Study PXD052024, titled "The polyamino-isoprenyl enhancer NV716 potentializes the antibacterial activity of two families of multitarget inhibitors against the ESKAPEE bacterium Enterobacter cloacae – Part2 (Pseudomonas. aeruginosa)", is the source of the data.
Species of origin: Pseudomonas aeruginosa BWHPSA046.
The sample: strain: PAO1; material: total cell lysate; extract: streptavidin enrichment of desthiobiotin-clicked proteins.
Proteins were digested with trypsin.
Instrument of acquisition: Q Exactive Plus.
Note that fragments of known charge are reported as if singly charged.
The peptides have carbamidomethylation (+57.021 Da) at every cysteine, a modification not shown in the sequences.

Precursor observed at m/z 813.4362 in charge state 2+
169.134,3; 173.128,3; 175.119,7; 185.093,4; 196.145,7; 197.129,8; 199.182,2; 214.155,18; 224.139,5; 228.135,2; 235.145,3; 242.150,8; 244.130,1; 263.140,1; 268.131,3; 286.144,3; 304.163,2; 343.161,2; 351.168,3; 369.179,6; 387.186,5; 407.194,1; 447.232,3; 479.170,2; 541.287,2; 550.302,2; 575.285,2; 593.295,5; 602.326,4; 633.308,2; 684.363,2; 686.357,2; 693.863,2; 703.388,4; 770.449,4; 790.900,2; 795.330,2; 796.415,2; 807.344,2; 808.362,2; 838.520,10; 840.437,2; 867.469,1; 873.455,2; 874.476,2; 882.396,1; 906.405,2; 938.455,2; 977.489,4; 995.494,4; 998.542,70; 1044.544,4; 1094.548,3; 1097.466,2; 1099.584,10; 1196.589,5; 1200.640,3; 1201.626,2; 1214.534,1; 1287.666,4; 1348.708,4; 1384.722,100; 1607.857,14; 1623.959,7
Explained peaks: 175.119: y1 +R | 602.326: y5 | 998.542: y8 +PWL | 1099.584: y9 +T | 550.302: y9++ | 1200.640: y10 +T | 1287.666: y11 +S | 1384.722: y12 +P | 242.150: b2 +QL | 224.139: b2-H2O | 214.155: a2 | 185.093: internal PS | 228.135: internal LN | 387.186: internal PSTT
Ranked matches:
* QLPSTTPWLNEALR (0.99)
Precursor error: +0.3 ppm
Share of listed intensity explained: 60%
Backbone bonds with an ion: 7 of 13
Species: Pseudomonas aeruginosa